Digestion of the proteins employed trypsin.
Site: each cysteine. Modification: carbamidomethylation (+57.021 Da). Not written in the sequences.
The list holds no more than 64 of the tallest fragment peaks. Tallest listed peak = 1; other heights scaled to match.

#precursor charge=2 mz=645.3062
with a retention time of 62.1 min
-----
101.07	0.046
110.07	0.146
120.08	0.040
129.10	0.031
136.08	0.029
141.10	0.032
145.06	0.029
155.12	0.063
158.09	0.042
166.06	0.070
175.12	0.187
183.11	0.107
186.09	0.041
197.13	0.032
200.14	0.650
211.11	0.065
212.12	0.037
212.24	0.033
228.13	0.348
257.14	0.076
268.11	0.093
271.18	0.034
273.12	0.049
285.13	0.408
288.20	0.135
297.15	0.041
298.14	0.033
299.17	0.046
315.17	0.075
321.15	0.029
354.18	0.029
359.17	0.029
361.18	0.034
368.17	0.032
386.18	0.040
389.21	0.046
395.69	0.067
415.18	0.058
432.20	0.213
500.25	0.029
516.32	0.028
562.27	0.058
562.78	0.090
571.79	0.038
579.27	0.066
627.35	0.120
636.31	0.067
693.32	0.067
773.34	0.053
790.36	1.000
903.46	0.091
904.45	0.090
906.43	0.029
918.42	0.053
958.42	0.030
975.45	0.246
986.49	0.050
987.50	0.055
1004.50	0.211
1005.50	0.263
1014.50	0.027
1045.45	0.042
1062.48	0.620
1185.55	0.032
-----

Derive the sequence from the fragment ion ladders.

At charge 2+, a precursor m/z of 645.3062 gives a neutral mass of 1288.598 Da.

Reading the y ions from the C-terminus, with water plus a proton (19.018) as the start:
y1 175.12: +156.10 = R
y3 432.20: +257.08 = a gap that may be C(+57.02) + P (this step gives no order)
y4 579.27: +147.07 = F
y5 693.32: +114.05 = N
y6 790.36: +97.04 = P
y7 918.42: +128.06 = Q
y8 975.45: +57.03 = G
y9 1062.48: +87.03 = S
MH+ minus the last y ion: 227.13 = a gap that may be A + R, or L/I + N, or Q + V (this step gives no order)

b series | from N-terminus | start H+ (1.007):
b2 228.13: +227.12 = a gap that may be A + R, or L/I + N, or Q + V (this step gives no order)
b3 315.17: +87.04 = S
b5 500.25: +185.08 = a gap that may be A + N, or G + Q (this step gives no order)

Reading, N- to C-terminus: [gap 227.12]SGQPNF[gap 257.08]R (unresolved stretches are given as masses).

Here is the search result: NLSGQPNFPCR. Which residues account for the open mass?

NL weighs 227.127, for the gap of 227.12.
PC[Carbamidomethyl] weighs 257.083, for the gap of 257.08.
Peptide mass: 1288.598 Da (calculated).

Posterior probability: 0.99
Matched peaks:
101.07 → immonium Q
120.08 → immonium F
145.06 → int. SG
158.09 → y1-NH3
175.12 → y1
186.09 → int. GQ
200.14 → a2
211.11 → b2-NH3
228.13 → b2
273.12 → int. SGQ
297.15 → b3-H2O
298.14 → b3-NH3
315.17 → b3
354.18 → b4-H2O
359.17 → int. PNF
395.69 → y6 2+
415.18 → y3-NH3
432.20 → y3
500.25 → b5
579.27 → y4
693.32 → y5
773.34 → y6-NH3
790.36 → y6
918.42 → y7
958.42 → y8-NH3
975.45 → y8
1045.45 → y9-NH3
1062.48 → y9